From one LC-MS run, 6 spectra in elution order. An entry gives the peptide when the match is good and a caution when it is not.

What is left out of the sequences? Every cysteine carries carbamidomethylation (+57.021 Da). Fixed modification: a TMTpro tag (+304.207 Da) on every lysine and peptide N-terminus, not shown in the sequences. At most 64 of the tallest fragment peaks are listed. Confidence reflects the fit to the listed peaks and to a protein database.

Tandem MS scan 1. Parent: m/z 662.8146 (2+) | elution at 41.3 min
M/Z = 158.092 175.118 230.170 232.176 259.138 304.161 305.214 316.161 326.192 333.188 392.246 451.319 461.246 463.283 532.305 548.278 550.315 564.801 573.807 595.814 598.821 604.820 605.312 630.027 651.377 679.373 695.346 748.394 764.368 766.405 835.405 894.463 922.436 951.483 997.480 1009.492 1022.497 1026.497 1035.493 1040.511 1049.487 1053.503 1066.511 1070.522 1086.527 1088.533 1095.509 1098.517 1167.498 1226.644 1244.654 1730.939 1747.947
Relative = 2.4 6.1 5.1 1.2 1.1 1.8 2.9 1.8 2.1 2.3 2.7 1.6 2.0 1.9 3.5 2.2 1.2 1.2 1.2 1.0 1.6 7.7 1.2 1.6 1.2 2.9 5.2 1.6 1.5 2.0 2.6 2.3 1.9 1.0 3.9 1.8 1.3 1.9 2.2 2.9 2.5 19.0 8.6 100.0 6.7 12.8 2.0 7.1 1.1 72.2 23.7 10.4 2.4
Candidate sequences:
- SAS[Phospho]FSQGTR: probable
Annotation: 158.092 -> y1-17; 175.118 -> y1; 259.138 -> y2-17; 305.214 -> whole tag; 316.161 -> y3-17; 333.188 -> y3; 392.246 -> b1; 461.246 -> y4; 463.283 -> b2; 532.305 -> b3-98; 548.278 -> y5; 679.373 -> b4-98; 695.346 -> y6; 764.368 -> y7-98; 766.405 -> b5-98; 835.405 -> y8-98; 894.463 -> b6-98; 951.483 -> b7-98

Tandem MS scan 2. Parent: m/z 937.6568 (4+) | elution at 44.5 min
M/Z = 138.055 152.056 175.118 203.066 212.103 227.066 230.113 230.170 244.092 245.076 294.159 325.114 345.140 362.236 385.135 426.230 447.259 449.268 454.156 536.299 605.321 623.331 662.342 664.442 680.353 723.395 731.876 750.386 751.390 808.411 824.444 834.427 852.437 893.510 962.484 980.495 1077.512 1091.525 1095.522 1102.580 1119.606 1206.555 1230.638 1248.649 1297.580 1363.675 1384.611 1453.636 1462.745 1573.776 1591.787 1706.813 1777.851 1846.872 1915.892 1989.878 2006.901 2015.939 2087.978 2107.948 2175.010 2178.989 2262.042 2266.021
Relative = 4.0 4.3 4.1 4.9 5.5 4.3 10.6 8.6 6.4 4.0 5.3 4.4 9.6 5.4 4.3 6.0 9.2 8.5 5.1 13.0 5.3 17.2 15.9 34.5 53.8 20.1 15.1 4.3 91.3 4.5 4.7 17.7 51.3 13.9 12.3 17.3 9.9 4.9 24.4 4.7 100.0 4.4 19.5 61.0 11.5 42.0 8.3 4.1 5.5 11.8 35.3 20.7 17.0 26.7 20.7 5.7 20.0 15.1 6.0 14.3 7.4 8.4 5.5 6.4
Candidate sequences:
- GSSSGATQDSDSSATCS[Phospho]ADEVDEPEGGDKGR: probable
Annotation: 175.118 -> y1; 203.066 -> DS internal; 212.103 -> TQ-18 internal; 227.066 -> DE-18 internal; 230.113 -> TQ internal; 244.092 -> QD internal; 245.076 -> DE internal; 345.140 -> TQD internal; 362.236 -> b1; 447.259 -> y6^2; 449.268 -> b2; 536.299 -> b3; 605.321 -> b4-18; 623.331 -> b4; 662.342 -> b5-18; 664.442 -> y3; 680.353 -> b5; 723.395 -> a6; 731.876 -> y11^2; 751.390 -> b6; 824.444 -> a7; 834.427 -> b7-18; 852.437 -> b7; 893.510 -> y6; 962.484 -> b8-18; 980.495 -> b8; 1077.512 -> b9-18; 1095.522 -> b9; 1102.580 -> y8-17; 1119.606 -> y8; 1230.638 -> y9-18; 1248.649 -> y9; 1297.580 -> b11; 1363.675 -> y10; 1384.611 -> b12; 1453.636 -> b13-18; 1462.745 -> y11; 1573.776 -> y12-18; 1591.787 -> y12; 1706.813 -> y13; 1777.851 -> y14; 1846.872 -> y15-98; 2006.901 -> y16-98; 2107.948 -> y17-98; 2178.989 -> y18-98; 2266.021 -> y19-98

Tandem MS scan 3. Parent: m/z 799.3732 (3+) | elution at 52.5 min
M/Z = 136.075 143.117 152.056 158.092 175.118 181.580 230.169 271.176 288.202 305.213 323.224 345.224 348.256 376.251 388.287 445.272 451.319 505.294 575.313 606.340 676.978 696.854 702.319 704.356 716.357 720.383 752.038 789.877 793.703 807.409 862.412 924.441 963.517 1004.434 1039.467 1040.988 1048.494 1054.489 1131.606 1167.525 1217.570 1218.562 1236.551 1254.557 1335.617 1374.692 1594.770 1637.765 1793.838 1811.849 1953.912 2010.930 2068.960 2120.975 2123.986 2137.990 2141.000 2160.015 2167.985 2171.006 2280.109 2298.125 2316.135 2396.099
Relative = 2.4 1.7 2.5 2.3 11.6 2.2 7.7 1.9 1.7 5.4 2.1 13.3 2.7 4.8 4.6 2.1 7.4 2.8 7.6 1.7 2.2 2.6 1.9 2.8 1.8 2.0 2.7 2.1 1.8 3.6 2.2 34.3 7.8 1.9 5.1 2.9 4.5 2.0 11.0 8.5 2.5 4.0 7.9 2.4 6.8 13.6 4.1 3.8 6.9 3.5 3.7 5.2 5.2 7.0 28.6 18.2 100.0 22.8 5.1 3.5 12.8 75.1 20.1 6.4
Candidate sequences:
- AETNSRVS[Phospho]GADGYETEGIR: confident
Annotation: 136.075 -> immonium Y; 158.092 -> y1-17; 175.118 -> y1; 271.176 -> y2-17; 288.202 -> y2; 305.213 -> whole tag; 345.224 -> y3; 348.256 -> a1; 376.251 -> b1; 505.294 -> b2; 575.313 -> y5; 606.340 -> b3; 704.356 -> y6; 716.357 -> b12-98^2; 720.383 -> b4; 789.877 -> y15-98^2; 793.703 -> parent-17^3; 807.409 -> b5; 862.412 -> b14-98^2; 924.441 -> y8; 963.517 -> b6; 1039.467 -> y9; 1131.606 -> b8-98; 1167.525 -> y11; 1236.551 -> y12-98; 1335.617 -> y13-98; 1374.692 -> b11-98; 1594.770 -> b13-98; 1793.838 -> y17-98; 1953.912 -> b16-98; 2010.930 -> b17-98; 2396.099 -> parent

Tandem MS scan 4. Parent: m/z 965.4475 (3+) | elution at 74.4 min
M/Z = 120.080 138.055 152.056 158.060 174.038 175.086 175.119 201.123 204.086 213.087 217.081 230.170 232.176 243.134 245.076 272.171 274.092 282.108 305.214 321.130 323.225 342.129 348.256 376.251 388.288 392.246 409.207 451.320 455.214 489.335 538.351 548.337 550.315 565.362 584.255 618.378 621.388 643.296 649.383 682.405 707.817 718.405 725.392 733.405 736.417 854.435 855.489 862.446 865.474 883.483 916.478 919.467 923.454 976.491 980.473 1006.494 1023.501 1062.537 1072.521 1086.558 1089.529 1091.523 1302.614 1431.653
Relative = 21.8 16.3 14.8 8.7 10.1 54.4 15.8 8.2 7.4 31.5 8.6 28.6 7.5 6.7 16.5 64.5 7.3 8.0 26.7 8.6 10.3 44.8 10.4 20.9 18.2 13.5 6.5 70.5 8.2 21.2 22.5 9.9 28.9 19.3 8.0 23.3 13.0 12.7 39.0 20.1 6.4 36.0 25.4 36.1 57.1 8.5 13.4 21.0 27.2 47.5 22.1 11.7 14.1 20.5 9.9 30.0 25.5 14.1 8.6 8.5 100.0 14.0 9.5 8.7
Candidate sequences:
- AIEDEGGNPDEIEVTS[Phospho]ECNK: probable
Annotation: 305.214 -> whole tag; 342.129 -> PDE internal; 348.256 -> a1; 376.251 -> b1; 451.320 -> y1; 455.214 -> PDEI internal; 489.335 -> b2; 548.337 -> y2-17; 565.362 -> y2; 584.255 -> PDEIE internal; 618.378 -> b3; 725.392 -> y3; 733.405 -> b4; 854.435 -> y4; 862.446 -> b5; 919.467 -> b6; 923.454 -> y5-98; 976.491 -> b7; 1072.521 -> b8-18; 1302.614 -> b10; 1431.653 -> b11

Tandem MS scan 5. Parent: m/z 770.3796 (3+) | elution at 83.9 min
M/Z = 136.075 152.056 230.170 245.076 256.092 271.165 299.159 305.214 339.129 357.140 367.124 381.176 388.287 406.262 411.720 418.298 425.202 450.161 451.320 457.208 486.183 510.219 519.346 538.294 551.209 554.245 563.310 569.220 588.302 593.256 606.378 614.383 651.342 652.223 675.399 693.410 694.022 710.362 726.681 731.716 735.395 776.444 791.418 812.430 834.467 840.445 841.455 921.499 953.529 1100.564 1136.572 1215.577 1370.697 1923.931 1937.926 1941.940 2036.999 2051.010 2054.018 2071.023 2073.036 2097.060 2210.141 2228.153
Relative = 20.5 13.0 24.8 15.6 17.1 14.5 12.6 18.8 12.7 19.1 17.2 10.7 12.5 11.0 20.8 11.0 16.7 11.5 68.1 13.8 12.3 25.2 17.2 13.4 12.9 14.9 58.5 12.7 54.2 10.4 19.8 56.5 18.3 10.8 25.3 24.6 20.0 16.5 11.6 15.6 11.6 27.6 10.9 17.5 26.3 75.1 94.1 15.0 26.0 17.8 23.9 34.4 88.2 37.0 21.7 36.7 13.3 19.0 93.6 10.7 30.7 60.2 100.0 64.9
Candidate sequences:
- SGQASPSRPES[Phospho]PRPPFDL: probable
Annotation: 305.214 -> whole tag; 538.294 -> b8^2; 588.302 -> y5; 651.342 -> b10^2; 735.395 -> b5; 812.430 -> b13-98^2; 841.455 -> y7; 1136.572 -> y10-98; 1370.697 -> b11-98

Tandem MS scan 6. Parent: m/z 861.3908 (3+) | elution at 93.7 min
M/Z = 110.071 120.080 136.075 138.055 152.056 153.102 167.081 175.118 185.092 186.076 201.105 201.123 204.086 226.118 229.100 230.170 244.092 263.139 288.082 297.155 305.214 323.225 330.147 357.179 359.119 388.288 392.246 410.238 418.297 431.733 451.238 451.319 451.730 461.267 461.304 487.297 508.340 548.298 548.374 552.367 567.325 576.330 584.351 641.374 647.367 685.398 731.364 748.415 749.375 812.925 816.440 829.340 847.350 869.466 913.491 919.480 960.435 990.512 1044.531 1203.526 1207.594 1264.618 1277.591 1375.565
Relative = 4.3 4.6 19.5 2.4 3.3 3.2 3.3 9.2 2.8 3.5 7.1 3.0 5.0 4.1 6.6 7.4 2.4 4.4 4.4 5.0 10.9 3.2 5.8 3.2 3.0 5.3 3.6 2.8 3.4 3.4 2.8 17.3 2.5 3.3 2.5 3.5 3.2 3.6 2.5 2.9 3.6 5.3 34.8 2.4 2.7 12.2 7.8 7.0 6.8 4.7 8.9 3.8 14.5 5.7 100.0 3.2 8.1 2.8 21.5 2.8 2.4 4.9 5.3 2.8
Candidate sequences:
- SS[Phospho]SSNLGADDGYMPMTPGAALR: possible
- SSS[Phospho]SNLGADDGYMPMTPGAALR: unlikely
Localization is not certain.
Annotation (best match): 136.075 -> immonium Y; 175.118 -> y1; 201.105 -> MP-28 internal; 226.118 -> PGA internal; 229.100 -> MP internal; 244.092 -> GAD internal; 288.082 -> DDG internal; 297.155 -> PGAA internal; 305.214 -> whole tag; 330.147 -> PMT internal; 357.179 -> LGAD internal; 359.119 -> GADD internal; 392.246 -> b1; 410.238 -> PGAAL internal; 461.267 -> b2-98; 487.297 -> y5; 548.298 -> b3-98; 567.325 -> y6-17; 584.351 -> y6; 685.398 -> y7; 749.375 -> b5-98; 816.440 -> y8; 829.340 -> b5-18; 847.350 -> b5; 913.491 -> y9; 919.480 -> b7-98; 960.435 -> b6; 990.512 -> b8-98; 1044.531 -> y10; 1203.526 -> b9; 1207.594 -> y11; 1264.618 -> y12; 1277.591 -> b11-98; 1375.565 -> b11

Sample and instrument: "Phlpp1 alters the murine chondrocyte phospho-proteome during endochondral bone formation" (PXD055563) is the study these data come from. Sample from Mus musculus. Experimental condition: material: chondrocytes; extract: phosphopeptide enriched (Fe-NTA); fraction: 03. The protease here was trypsin. Source instrument: Orbitrap Fusion Lumos.